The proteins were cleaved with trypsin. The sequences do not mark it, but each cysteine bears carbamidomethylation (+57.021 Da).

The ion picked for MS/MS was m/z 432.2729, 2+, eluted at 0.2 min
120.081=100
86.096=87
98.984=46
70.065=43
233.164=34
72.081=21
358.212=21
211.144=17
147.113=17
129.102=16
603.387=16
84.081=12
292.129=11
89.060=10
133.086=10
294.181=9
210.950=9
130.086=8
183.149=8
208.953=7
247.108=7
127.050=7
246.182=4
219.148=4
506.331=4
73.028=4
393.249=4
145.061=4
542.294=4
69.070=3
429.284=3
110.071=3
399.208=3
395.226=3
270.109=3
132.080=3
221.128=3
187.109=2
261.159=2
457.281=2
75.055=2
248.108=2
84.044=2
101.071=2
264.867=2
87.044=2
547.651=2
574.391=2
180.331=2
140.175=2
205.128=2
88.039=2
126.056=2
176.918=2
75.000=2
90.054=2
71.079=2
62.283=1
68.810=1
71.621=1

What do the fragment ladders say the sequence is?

Precursor at m/z 432.2729 and 2+, hence neutral mass 862.531 Da.

y ions, from the C-terminus, starting at water plus a proton (19.018):
y1 147.113: +128.095 = K
y2 246.182: +99.069 = V
y3 393.249: +147.067 = F
y4 506.331: +113.082 = L/I
y5 603.387: +97.056 = P
End of the y ladder to MH+: 260.15 = a gap (could be F + L/I, in either order)

b series, reading in from the N-terminus, initial value a proton (1.007):
b2 261.159: +260.152 = a gap (could be F + L/I, in either order)
b3 358.212: +97.053 = P

Together the steps give [260.152 Da]PLFVK, with each open stretch written as its mass. Leu and Ile weigh the same, so both are written L.

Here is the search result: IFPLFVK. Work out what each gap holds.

260.152 Da is IF, whose residues add up to 260.152.
Its calculated mass is 862.532 Da, and the precursor gives 862.531.

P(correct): 0.99
What each peak is: 70.065 Imm-P; 72.081 Imm-V; 84.081 Imm-K-NH3; 86.096 Imm-L/I; 120.081 Imm-F; 129.102 y1-H2O; 130.086 y1-NH3; 147.113 y1; 183.149 int. PL-CO; 211.144 int. PL; 233.164 a2; 246.182 y2; 261.159 b2; 358.212 b3; 393.249 y3; 457.281 int. PLFV; 506.331 y4; 603.387 y5